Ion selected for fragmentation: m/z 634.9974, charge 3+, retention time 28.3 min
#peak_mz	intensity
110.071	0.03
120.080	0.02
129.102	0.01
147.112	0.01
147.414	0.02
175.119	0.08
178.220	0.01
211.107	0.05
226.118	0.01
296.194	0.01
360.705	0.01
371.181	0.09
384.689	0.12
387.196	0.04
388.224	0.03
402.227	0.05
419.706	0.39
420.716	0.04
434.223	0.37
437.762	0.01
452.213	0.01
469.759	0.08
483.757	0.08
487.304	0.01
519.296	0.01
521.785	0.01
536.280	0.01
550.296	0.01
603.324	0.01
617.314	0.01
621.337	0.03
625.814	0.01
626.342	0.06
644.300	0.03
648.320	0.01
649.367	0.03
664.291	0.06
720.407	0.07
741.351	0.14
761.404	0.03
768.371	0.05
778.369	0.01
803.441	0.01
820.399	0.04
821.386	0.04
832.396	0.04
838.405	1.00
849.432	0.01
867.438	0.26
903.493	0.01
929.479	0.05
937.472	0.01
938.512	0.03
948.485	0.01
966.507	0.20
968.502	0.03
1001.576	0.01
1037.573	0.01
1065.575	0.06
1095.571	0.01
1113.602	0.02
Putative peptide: VPTHTLAM[Oxidation]VVPPQEPDR
Probability correct: 0.99
Modified residues: oxidation on M8
Theoretical neutral mass: 1901.9669 Da
Backbone bonds with an ion: 10 of 16
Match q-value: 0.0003
Order not shown by the fragments: V1-T5, Q13-E14, P15-D16
Marked peaks: 175.12 [y1+], 387.20 [y3+], 644.30 [y5+], 741.35 [y6+], 371.18 [y6++], 838.41 [y7+], 419.71 [y7++], 937.47 [y8+], 536.28 [b5+], 649.37 [b6+], 720.41 [b7+], 360.71 [b7++], 867.44 [b8+], 434.22 [b8++], 966.51 [b9+], 483.76 [b9++], 1065.58 [b10+], 820.40 [y7-H2O+], 803.44 [b8-CH4SO+], 849.43 [b8-H2O+], 1001.58 [b10-CH4SO+], 621.34 [b12-H2O++], 938.51 [a9+], 1037.57 [a10+], 226.12 [internal-PQ], 296.19 [internal-VVP], 452.21 [internal-PPQE], 550.30 [internal-PTHTL], 664.29 [internal-PPQEPD], 110.07 [imm. H]

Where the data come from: Experimental condition: run type: standard; material: synthetic tryptic peptide pool. MS/MS on Orbitrap Fusion ETD, fragmentation by HCD. Material: synthetic peptides.